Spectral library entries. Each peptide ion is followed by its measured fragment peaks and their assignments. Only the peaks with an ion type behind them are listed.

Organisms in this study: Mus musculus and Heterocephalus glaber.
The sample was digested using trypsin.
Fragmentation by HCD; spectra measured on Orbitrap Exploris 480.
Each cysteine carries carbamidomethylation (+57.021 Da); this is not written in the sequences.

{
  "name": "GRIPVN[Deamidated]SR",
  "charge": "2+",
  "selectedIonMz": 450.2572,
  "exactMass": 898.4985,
  "mass": [175.118, 197.104, 262.152, 327.215, 573.300, 638.364, 686.385],
  "RelativeIntensity": [106, 120, 999, 81, 294, 970, 135],
  "label": ["y1", "b2-NH3", "y2", "b3", "y5", "b6", "y6"]
}
Confidence in the match: very high, 99%